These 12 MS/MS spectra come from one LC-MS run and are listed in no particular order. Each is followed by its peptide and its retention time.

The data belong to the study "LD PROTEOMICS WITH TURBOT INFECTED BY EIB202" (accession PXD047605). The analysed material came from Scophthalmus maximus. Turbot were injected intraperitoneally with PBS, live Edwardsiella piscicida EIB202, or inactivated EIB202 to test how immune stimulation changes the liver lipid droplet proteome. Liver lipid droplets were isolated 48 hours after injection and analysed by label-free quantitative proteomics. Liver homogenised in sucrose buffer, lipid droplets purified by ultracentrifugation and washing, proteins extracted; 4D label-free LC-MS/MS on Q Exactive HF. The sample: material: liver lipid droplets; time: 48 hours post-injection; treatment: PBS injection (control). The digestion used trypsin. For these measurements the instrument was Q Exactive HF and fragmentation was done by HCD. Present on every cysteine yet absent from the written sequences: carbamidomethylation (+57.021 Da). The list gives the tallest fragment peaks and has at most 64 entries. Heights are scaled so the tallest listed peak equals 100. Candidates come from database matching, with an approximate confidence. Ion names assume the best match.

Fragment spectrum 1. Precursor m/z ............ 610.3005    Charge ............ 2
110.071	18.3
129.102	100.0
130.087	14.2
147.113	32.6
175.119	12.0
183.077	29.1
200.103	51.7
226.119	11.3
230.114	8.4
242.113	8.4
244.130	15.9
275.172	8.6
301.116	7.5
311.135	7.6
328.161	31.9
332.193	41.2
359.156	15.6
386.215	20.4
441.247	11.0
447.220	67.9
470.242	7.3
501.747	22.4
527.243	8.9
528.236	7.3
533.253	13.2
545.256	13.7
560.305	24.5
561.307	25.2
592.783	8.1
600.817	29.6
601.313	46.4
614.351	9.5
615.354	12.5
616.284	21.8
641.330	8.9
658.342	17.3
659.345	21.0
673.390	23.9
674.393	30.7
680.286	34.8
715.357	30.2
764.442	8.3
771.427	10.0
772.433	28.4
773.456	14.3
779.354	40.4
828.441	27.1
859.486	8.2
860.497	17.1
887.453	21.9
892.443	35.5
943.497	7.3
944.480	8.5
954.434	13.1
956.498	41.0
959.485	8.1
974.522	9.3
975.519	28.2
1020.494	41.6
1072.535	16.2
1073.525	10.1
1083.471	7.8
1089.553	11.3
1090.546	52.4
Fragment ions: 175.119 is y1, 183.077 is b2-NH3, 200.103 is b2, 311.135 is b3-NH3, 328.161 is b3, 386.215 is y3, 441.247 is b4, 533.253 is y4, 616.284 is y5-CH4SO, 680.286 is y5, 715.357 is y6-CH4SO, 779.354 is y6, 828.441 is y7-CH4SO, 892.443 is y7, 956.498 is y8-CH4SO, 1020.494 is y8
Peptide call: AQQLVM(ox)M(ox)PNR (firm)
Retention time: 8.5 min

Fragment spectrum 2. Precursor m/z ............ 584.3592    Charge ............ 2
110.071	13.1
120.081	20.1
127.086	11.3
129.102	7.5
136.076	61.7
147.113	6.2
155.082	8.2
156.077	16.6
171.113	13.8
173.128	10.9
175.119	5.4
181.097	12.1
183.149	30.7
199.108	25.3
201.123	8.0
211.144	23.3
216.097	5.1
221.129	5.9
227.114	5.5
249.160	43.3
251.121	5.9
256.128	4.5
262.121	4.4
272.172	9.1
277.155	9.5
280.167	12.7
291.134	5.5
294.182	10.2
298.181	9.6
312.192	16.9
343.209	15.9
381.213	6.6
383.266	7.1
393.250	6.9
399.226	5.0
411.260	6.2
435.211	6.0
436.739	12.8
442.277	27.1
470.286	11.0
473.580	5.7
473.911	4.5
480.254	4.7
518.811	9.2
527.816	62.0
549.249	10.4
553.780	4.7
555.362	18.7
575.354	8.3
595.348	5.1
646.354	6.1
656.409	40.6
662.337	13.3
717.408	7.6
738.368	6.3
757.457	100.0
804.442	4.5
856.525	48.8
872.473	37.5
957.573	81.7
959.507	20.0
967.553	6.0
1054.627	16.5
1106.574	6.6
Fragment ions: 171.113 is int(VA), 173.128 is int(TV-CO), 175.119 is y1, 181.097 is int(PT-H2O), 183.149 is a2, 199.108 is int(PT), 201.123 is int(TV), 211.144 is b2, 272.172 is y2, 294.182 is b3-H2O, 312.192 is b3, 343.209 is y3, 383.266 is a4, 393.250 is b4-H2O, 399.226 is int(PTVT), 411.260 is b4, 442.277 is y4, 470.286 is y9-H2O^2, 518.811 is y10-H2O^2, 527.816 is y10^2, 555.362 is y5, 575.354 is precursor-H2O^2, 595.348 is b6-H2O, 656.409 is y6, 757.457 is y7, 856.525 is y8, 957.573 is y9, 1054.627 is y10
Peptide call: LPTVTTIVAPR (firm)
Retention time: 43.2 min

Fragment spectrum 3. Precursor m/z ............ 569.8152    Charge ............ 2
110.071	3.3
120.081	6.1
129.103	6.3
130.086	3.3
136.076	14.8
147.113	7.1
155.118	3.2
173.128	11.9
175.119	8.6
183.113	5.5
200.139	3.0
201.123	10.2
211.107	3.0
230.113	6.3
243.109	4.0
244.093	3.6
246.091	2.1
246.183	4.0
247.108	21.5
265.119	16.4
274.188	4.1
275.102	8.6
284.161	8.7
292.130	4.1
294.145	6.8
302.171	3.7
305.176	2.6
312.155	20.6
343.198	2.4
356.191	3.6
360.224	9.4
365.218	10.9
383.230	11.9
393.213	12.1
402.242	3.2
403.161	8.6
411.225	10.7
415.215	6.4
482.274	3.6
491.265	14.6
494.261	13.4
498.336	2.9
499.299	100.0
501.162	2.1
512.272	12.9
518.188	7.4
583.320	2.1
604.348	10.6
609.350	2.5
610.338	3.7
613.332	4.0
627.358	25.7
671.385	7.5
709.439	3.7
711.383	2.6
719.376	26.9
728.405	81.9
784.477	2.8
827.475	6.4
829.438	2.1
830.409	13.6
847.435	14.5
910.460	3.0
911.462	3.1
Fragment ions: 173.128 is int(VT-CO), 175.119 is y1, 183.113 is a2, 201.123 is int(VT), 211.107 is b2, 230.113 is int(TQ), 274.188 is y2, 284.161 is a3, 294.145 is b3-H2O, 302.171 is int(TVT), 312.155 is b3, 356.191 is y7-NH3^2, 383.230 is a4, 393.213 is b4-H2O, 402.242 is y4, 411.225 is b4, 482.274 is y5-NH3, 494.261 is b5-H2O, 499.299 is y5, 512.272 is b5, 627.358 is y6, 711.383 is y7-NH3, 719.376 is b7-H2O, 728.405 is y7, 827.475 is y8, 847.435 is b9-H2O
Peptide call: (pyro)-QVTVTQPGAVR (firm)
Retention time: 26.1 min

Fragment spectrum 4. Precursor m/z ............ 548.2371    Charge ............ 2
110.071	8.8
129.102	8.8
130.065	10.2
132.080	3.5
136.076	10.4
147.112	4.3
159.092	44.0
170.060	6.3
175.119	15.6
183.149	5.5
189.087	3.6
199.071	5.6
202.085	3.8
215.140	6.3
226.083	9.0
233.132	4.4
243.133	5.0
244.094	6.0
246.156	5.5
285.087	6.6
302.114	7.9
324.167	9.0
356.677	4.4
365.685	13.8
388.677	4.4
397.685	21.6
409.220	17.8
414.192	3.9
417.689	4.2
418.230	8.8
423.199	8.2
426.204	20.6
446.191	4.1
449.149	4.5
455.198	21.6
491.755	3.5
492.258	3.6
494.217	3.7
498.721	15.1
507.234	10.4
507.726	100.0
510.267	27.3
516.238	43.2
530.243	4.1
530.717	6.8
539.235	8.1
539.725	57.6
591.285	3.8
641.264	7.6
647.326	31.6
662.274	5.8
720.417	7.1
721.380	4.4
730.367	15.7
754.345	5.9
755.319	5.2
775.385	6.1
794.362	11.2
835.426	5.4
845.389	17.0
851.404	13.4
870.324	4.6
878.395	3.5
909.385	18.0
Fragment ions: 110.071 is immonium H, 136.076 is immonium Y, 159.092 is immonium W, 175.119 is y1, 246.156 is y2, 302.114 is b2, 324.167 is y5^2, 365.685 is y6-CH4SO^2, 388.677 is y6-H2O^2, 397.685 is y6^2, 409.220 is y3, 423.199 is y7-CH4SO^2, 446.191 is y7-H2O^2, 449.149 is b3, 455.198 is y7^2, 492.258 is y4-H2O, 510.267 is y4, 516.238 is precursor-CH4SO^2, 539.235 is precursor-H2O^2, 539.725 is precursor-NH3^2, 647.326 is y5, 730.367 is y6-CH4SO, 794.362 is y6, 845.389 is y7-CH4SO, 909.385 is y7
Peptide call: WDM(ox)HTYAR (firm)
Retention time: 7.2 min

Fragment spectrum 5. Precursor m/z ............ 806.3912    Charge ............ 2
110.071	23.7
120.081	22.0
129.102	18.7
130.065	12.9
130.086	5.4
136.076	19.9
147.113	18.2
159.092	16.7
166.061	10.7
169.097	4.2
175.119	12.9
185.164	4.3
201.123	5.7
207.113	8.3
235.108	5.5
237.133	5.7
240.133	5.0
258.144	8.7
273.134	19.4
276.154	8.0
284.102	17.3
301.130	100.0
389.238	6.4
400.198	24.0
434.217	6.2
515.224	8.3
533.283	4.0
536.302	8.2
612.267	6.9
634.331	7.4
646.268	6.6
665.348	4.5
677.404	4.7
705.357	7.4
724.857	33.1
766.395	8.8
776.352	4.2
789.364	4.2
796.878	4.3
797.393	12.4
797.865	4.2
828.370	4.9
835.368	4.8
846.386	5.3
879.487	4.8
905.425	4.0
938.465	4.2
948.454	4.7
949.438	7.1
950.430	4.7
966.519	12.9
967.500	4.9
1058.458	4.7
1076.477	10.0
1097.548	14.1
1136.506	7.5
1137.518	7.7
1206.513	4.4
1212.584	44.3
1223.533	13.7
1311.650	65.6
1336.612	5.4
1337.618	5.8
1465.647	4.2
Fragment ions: 110.071 is immonium H, 120.081 is immonium F, 129.102 is y1-H2O, 130.086 is y1-NH3, 136.076 is immonium Y, 147.113 is y1, 201.123 is int(SL), 237.133 is int(HV), 258.144 is y2-H2O, 273.134 is a2, 276.154 is y2, 301.130 is b2, 389.238 is y3, 400.198 is b3, 515.224 is b4, 536.302 is y4, 612.267 is b10^2, 646.268 is b5, 665.348 is y5, 724.857 is y12^2, 766.395 is y6, 797.393 is precursor-H2O^2, 797.865 is precursor-NH3^2, 828.370 is b7-H2O, 846.386 is b7, 879.487 is y7, 966.519 is y8, 1058.458 is b9-H2O, 1076.477 is b9, 1097.548 is y9, 1212.584 is y10, 1223.533 is b10, 1311.650 is y11, 1336.612 is b11, 1337.618 is b11 isotope, 1465.647 is b12
Peptide call: YHVDMSLTEFIEK (firm)
Retention time: 54.7 min

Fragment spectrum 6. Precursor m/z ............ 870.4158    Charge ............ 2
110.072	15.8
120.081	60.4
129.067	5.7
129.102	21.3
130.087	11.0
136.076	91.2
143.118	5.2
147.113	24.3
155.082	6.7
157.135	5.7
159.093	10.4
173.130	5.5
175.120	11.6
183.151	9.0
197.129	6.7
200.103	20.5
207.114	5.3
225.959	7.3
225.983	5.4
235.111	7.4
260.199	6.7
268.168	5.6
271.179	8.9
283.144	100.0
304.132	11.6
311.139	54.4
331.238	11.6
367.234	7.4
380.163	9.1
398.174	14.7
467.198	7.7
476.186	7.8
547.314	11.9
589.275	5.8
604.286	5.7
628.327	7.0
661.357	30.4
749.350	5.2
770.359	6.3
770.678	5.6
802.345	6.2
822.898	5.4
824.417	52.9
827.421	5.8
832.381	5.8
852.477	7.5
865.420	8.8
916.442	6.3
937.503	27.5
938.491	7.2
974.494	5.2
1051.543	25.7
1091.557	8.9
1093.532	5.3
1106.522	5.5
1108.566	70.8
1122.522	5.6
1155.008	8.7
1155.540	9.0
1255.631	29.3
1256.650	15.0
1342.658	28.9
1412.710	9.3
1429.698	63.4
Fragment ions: 120.081 is immonium F, 129.102 is y1-H2O, 130.087 is y1-NH3, 136.076 is immonium Y, 147.113 is y1, 260.199 is y2, 283.144 is a2, 311.139 is b2, 331.238 is y3, 380.163 is b3-H2O, 398.174 is b3, 467.198 is b4-H2O, 547.314 is y5, 628.327 is y11^2, 661.357 is y6, 824.417 is y7, 937.503 is y8, 1051.543 is y9, 1091.557 is y10-NH3, 1108.566 is y10, 1255.631 is y11, 1342.658 is y12, 1429.698 is y13
Peptide call: YFSSFGNLYNSEAIK (firm)
Retention time: 50.7 min

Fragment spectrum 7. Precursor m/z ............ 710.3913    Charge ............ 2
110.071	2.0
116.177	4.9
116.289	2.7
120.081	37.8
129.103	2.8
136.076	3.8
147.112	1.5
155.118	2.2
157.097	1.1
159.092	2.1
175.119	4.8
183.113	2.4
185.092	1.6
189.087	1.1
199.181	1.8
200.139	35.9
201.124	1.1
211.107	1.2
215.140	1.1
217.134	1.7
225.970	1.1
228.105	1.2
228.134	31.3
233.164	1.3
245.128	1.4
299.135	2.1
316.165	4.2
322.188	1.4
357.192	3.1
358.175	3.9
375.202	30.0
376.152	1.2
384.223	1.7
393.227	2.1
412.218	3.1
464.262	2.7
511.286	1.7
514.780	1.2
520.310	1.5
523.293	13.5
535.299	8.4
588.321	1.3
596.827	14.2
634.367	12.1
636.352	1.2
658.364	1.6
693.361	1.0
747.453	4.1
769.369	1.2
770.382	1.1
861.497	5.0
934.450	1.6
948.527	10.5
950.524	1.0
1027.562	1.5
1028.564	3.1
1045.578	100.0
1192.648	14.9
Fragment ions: 120.081 is immonium F, 157.097 is int(PS-CO), 175.119 is y1, 185.092 is int(PS), 200.139 is a2, 211.107 is b2-NH3, 217.134 is int(FP-CO), 228.134 is b2, 245.128 is int(FP), 299.135 is int(PSN), 322.188 is y2, 357.192 is b3-H2O, 358.175 is b3-NH3, 375.202 is b3, 393.227 is y3, 412.218 is int(PSNL), 464.262 is y4, 511.286 is int(PSNLV), 514.780 is y10-NH3^2, 523.293 is y10^2, 535.299 is y5, 596.827 is y11^2, 634.367 is y6, 747.453 is y7, 861.497 is y8, 948.527 is y9, 1027.562 is b10, 1045.578 is y10, 1192.648 is y11
Peptide call: NLFPSNLVAAAFR (firm)
Retention time: 74.2 min

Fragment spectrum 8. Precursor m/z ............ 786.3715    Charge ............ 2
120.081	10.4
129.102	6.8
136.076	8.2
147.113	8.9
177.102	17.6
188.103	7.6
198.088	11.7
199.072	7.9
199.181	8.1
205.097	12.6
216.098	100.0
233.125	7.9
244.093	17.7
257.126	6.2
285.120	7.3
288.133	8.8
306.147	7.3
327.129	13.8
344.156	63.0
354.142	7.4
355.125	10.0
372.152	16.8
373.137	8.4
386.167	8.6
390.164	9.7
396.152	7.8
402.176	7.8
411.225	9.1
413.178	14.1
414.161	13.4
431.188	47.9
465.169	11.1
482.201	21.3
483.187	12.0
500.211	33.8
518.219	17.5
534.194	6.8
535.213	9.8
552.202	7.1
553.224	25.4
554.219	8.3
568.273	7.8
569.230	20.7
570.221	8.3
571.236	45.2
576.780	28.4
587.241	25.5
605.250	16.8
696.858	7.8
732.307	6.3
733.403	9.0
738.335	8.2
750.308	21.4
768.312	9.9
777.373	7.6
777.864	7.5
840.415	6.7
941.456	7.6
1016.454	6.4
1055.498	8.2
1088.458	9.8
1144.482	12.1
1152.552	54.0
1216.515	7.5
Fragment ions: 120.081 is immonium F, 129.102 is y1-H2O, 136.076 is immonium Y, 147.113 is y1, 177.102 is a2, 205.097 is b2, 288.133 is b3-H2O, 306.147 is b3, 402.176 is b4-H2O, 411.225 is y3, 500.211 is b5-NH3, 568.273 is y10-NH3^2, 576.780 is y10^2, 777.373 is precursor-H2O^2, 777.864 is precursor-NH3^2, 840.415 is y7, 941.456 is y8, 1055.498 is y9, 1144.482 is b11-NH3, 1152.552 is y10
Peptide call: GFTNPNTNESVTYK (firm)
Retention time: 16.7 min

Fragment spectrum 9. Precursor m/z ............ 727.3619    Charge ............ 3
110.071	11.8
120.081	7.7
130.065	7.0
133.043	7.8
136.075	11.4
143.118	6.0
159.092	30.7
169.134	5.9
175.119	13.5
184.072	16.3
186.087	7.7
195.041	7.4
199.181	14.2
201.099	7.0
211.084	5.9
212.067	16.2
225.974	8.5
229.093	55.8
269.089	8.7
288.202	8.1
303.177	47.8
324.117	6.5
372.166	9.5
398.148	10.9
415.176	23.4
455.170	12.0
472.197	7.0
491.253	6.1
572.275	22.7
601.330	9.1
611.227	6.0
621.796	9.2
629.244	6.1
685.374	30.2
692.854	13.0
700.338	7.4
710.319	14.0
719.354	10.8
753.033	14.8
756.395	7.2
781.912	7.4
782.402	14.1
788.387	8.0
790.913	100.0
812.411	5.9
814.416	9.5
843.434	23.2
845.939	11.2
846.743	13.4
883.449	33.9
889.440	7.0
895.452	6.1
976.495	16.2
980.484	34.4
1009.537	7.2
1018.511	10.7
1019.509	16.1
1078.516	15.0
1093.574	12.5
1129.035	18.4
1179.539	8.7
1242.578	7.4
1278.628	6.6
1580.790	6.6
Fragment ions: 110.071 is immonium H, 136.075 is immonium Y, 159.092 is immonium W, 175.119 is y1, 186.087 is int(GQ), 201.099 is a2, 211.084 is b2-H2O, 212.067 is b2-NH3, 229.093 is b2, 303.177 is y2, 372.166 is int(WGQ), 398.148 is b3-NH3, 415.176 is b3, 455.170 is b4-NH3, 472.197 is b4, 572.275 is y5, 685.374 is y6, 692.854 is y12^2, 756.395 is y7, 781.912 is y14-H2O^2, 782.402 is y14-NH3^2, 790.913 is y14^2, 843.434 is y8, 845.939 is y15-H2O^2, 883.449 is y16^2, 976.495 is y17^2, 980.484 is y9, 1093.574 is y10, 1580.790 is y14
Peptide call: NNWGQPVYQLHSAIGPDQR (firm)
Retention time: 37.2 min

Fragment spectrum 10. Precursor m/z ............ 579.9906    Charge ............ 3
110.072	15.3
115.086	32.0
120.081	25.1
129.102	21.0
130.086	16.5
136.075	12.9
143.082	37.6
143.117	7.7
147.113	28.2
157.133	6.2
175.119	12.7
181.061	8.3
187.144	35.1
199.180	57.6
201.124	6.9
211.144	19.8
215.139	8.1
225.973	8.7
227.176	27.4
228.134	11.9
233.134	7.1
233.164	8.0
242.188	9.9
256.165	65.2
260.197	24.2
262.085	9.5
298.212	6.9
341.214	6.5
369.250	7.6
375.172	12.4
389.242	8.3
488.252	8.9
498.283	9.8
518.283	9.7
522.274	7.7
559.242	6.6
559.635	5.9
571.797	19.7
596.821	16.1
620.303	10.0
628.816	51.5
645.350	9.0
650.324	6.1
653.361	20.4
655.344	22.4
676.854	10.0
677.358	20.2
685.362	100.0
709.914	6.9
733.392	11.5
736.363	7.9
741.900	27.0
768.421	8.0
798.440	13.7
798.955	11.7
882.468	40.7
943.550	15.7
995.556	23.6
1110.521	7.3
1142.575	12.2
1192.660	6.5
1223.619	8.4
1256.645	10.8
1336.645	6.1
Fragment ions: 110.072 is immonium H, 115.086 is a2, 129.102 is y1-H2O, 130.086 is y1-NH3, 143.082 is b2, 147.113 is y1, 199.180 is int(LI-CO), 227.176 is int(LI), 228.134 is int(LN), 242.188 is y2-H2O, 256.165 is b3, 260.197 is y2, 262.085 is int(NM(ox)), 298.212 is int(ALI), 369.250 is b4, 375.172 is int(LNM(ox)), 389.242 is y3, 488.252 is int(ILNM(ox)), 498.283 is y8^2, 518.283 is y4, 571.797 is y9^2, 596.821 is y10-CH4SO^2, 620.303 is y10-NH3^2, 628.816 is y10^2, 653.361 is y11-CH4SO^2, 655.344 is y5, 676.854 is y11-NH3^2, 685.362 is y11^2, 733.392 is y12-NH3^2, 741.900 is y12^2, 768.421 is y6, 798.440 is y13^2, 882.468 is y7, 995.556 is y8, 1142.575 is y9, 1256.645 is y10
Peptide call: AALILNM(ox)INLHEELK (firm)
Retention time: 51.8 min

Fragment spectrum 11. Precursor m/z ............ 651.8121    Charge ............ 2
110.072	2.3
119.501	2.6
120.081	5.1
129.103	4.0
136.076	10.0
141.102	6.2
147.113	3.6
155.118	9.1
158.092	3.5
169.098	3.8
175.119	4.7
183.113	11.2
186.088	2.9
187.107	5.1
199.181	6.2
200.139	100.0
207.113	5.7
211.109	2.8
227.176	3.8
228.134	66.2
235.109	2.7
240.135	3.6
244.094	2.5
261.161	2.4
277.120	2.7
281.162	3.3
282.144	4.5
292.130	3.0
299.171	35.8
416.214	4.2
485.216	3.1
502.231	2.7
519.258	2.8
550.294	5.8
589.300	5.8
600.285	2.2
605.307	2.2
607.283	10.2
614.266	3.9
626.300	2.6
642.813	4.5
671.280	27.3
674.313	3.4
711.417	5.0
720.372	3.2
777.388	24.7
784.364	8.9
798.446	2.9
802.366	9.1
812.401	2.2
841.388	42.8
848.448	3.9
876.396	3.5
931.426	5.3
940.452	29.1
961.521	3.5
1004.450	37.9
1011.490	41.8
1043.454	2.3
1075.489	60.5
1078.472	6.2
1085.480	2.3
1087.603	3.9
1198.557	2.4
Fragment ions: 136.076 is immonium Y, 158.092 is y1-NH3, 175.119 is y1, 200.139 is a2, 207.113 is int(AY-CO), 211.109 is b2-NH3, 228.134 is b2, 235.109 is int(AY), 281.162 is b3-H2O, 282.144 is b3-NH3, 292.130 is int(AYG), 299.171 is b3, 485.216 is y3, 502.231 is b5-NH3, 519.258 is b5, 607.283 is y5-CH4SO, 614.266 is y4, 671.280 is y5, 720.372 is y6-CH4SO, 777.388 is y7-CH4SO, 784.364 is y6, 841.388 is y7, 940.452 is y8-CH4SO, 1004.450 is y8, 1011.490 is y9-CH4SO, 1075.489 is y9
Peptide call: NIAYGIGEM(ox)YR (firm)
Retention time: 27.1 min

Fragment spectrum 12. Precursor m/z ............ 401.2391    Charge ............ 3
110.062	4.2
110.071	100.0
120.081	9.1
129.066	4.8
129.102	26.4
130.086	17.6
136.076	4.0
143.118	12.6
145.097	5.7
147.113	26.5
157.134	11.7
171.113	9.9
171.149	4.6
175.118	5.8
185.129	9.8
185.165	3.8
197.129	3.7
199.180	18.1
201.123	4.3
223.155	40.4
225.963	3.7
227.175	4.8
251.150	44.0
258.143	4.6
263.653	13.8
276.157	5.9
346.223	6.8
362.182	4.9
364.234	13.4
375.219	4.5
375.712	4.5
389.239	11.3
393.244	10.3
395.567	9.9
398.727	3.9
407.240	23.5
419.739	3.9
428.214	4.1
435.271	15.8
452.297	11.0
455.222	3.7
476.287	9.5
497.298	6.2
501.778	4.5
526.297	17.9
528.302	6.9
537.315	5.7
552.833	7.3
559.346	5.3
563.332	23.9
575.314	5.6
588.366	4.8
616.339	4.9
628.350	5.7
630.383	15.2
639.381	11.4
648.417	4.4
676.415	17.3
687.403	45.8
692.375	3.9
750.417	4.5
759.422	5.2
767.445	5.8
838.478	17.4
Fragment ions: 110.071 is immonium H, 129.102 is y1-H2O, 130.086 is y1-NH3, 147.113 is y1, 157.134 is int(LA-CO), 185.129 is int(LA), 199.180 is int(LL-CO), 223.155 is a2, 227.175 is int(LL), 251.150 is b2, 258.143 is y2-H2O, 263.653 is y4^2, 276.157 is y2, 346.223 is b3-H2O, 364.234 is b3, 375.219 is y6-H2O^2, 375.712 is y6-NH3^2, 389.239 is y3, 395.567 is precursor-NH3^3, 398.727 is b7-NH3^2, 407.240 is b7^2, 419.739 is y7^2, 435.271 is b4, 476.287 is y8^2, 526.297 is y4, 528.302 is b9^2, 563.332 is b5, 639.381 is y5, 648.417 is a6, 676.415 is b6, 750.417 is y6-NH3, 767.445 is y6, 838.478 is y7
Peptide call: HLLAQLHIEK (firm)
Retention time: 22.1 min